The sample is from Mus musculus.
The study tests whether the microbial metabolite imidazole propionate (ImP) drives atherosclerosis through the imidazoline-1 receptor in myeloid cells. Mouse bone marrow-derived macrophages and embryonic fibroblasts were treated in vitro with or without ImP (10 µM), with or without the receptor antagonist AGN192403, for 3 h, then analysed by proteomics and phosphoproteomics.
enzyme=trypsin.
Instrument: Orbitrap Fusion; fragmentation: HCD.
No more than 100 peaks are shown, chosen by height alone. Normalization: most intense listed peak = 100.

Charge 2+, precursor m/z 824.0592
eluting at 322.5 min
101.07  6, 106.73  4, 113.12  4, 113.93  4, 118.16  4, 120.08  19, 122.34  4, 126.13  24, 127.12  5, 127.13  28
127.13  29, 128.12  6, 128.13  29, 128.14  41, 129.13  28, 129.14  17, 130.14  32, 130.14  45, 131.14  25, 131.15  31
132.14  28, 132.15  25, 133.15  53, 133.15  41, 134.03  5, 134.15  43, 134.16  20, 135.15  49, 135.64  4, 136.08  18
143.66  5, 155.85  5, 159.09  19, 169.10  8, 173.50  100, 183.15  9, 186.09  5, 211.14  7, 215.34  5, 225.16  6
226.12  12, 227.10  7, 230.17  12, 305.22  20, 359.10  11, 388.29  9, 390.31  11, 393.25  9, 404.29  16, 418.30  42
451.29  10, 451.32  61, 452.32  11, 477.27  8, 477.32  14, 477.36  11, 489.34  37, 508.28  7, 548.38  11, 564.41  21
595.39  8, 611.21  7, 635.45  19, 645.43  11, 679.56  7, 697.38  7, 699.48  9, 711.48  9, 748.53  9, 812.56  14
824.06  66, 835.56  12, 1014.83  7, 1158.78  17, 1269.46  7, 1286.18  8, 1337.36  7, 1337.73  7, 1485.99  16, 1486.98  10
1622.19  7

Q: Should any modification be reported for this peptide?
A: Yes. Modification entry: a TMTpro tag on the N-terminus and a TMTpro tag on K10.

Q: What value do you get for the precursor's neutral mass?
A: It comes to 1646.104 Da, via (m/z − 1.00728) × 2.

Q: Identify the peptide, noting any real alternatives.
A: [TMTpro]-LAPLISIALK[TMTpro]
Confidence: confident
Next best: none close

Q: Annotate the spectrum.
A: [(824.06, "parent++"), (451.32, "y1"), (133.15, "reporter ion"), (135.15, "reporter ion"), (130.14, "reporter ion"), (134.15, "reporter ion"), (418.30, "b1"), (133.15, "reporter ion"), (128.14, "reporter ion"), (489.34, "b2"), (130.14, "reporter ion"), (131.15, "reporter ion"), (128.13, "reporter ion"), (127.13, "reporter ion"), (132.14, "reporter ion"), (129.13, "reporter ion"), (127.13, "reporter ion"), (132.15, "reporter ion"), (131.14, "reporter ion"), (126.13, "reporter ion"), (564.41, "y2"), (305.22, "tag ion"), (134.16, "reporter ion"), (635.45, "y3"), (1158.78, "y8"), (129.14, "reporter ion"), (812.56, "b5"), (835.56, "y5"), (390.31, "a1"), (452.32, "y1 isotope"), (699.48, "b4"), (748.53, "y4"), (595.39, "int PLISIA"), (128.12, "reporter ion"), (127.12, "reporter ion")]

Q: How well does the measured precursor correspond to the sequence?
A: Theoretical m/z = 824.0569, thus error = +2.8 ppm.

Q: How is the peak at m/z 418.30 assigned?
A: Peak m/z 418.30 -> b1: the first residue (L), charge 1+.

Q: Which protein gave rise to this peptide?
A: Phosphoglucomutase-1 (Pgm1, Q9D0F9), residues 536 to 545.

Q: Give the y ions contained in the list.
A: y1, y2, y3, y4, y5 and y8.